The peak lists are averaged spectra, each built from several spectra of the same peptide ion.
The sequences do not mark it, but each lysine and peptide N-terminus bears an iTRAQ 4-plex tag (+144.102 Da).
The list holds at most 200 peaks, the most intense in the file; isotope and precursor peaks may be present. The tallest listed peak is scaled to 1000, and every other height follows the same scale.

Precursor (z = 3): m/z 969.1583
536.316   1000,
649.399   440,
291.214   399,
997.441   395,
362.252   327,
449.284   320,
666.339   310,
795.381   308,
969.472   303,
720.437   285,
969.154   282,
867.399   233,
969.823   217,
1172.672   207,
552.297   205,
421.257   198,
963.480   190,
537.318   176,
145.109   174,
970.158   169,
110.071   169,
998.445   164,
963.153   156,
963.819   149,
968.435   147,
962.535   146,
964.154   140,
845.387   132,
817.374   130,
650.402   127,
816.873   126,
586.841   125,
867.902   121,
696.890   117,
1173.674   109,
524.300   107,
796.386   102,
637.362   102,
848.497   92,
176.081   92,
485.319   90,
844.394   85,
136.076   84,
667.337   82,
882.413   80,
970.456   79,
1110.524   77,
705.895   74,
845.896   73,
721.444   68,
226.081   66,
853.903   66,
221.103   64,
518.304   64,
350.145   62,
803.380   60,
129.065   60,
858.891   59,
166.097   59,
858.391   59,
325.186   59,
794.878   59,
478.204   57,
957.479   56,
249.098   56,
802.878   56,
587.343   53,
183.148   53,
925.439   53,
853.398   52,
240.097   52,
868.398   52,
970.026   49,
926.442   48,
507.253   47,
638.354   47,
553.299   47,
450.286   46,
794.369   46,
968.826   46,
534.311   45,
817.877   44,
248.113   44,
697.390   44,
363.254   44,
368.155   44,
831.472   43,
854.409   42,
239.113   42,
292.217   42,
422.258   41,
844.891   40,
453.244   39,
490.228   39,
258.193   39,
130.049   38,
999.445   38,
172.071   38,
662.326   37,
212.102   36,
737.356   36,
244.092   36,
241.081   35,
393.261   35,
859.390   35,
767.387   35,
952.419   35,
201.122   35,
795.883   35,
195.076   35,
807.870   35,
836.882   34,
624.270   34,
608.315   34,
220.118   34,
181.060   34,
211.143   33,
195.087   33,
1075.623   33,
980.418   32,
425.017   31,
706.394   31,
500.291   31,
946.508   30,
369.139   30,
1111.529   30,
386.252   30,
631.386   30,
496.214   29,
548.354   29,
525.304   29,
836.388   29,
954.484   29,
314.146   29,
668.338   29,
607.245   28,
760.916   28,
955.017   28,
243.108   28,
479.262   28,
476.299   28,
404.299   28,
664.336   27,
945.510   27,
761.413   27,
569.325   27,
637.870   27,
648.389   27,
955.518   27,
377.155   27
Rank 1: LYMNESDIQEQHTPLNQAISSAK (secure, 99%)
Modified residues: only the fixed ones | Elemental formula: C119[13C]6H201N33[15N]2O42S | Backbone bonds with an ion: 20 of 22
Peak identities: 110.071 (H immonium) | 136.076 (Y immonium) | 145.109 (intact tag) | 183.148 (int PL-CO) | 201.122 (int IS) | 211.143 (int PL) | 221.103 (int HT-H2O) | 226.081 (int NE-H2O) | 239.113 (int HT) | 243.108 (int NQ) | 244.092 (int NE) | 258.193 (b1) | 291.214 (y1) | 292.217 (y1+i) | 314.146 (int NQA) | 325.186 (int PLN) | 362.252 (y2) | 363.254 (y2+i) | 393.261 (a2) | 421.257 (b2) | 422.258 (b2+i) | 449.284 (y3) | 450.286 (y3+i) | 453.244 (int PLNQ) | 496.214 (int EQHT) | 518.304 (y4-H2O) | 524.300 (a3) | 525.304 (a3+i) | 536.316 (y4) | 537.318 (y4+i) | 552.297 (b3) | 553.299 (b3+i) | 586.841 (y10²⁺) | 587.343 (y10²⁺+i) | 631.386 (y5-H2O) | 637.362 (y11²⁺) | 637.870 (y11²⁺+i) | 638.354 (a4) | 649.399 (y5) | 650.402 (y5+i) | 666.339 (b4) | 667.337 (b4+i) | 668.338 (b4+2i) | 696.890 (y12-H2O²⁺) | 697.390 (y12-H2O²⁺+i) | 705.895 (y12²⁺) | 706.394 (y12²⁺+i) | 720.437 (y6) | 721.444 (y6+i) | 760.916 (y13-H2O²⁺) | 761.413 (y13-H2O²⁺+i) | 767.387 (a5) | 795.381 (b5) | 796.386 (b5+i) | 807.870 (b12-H2O²⁺) | 816.873 (b12²⁺) | 817.374 (b12²⁺+i) | 817.877 (b12²⁺+2i) | 831.472 (y7-NH3) | 848.497 (y7) | 854.409 (a6) | 858.391 (b13-H2O²⁺) | 858.891 (b13-H2O²⁺+i) | 859.390 (b13-H2O²⁺+2i) | 867.399 (b13²⁺) | 867.902 (b13²⁺+i) | 868.398 (b13²⁺+2i) | 882.413 (b6) | 945.510 (y8-NH3) | 946.508 (y16-NH3²⁺) | 955.017 (y16²⁺) | 955.518 (y16²⁺+i) | 962.535 (y8) | 963.153 (p-H2O³⁺) | 963.480 (p-H2O³⁺+i) | 963.819 (p-H2O³⁺+2i) | 964.154 (p-H2O³⁺+3i) | 969.154 (p³⁺) | 969.472 (p³⁺+i) | 969.823 (p³⁺+2i) | 970.158 (p³⁺+3i) | 980.418 (b7-NH3) | 997.441 (b7) | 998.445 (b7+i) | 999.445 (b7+2i) | 1075.623 (y9) | 1110.524 (b8) | 1111.529 (b8+i) | 1172.672 (y10) | 1173.674 (y10+i)

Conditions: The analysed material came from Plasmodium falciparum. The experiment used HCD for fragmentation.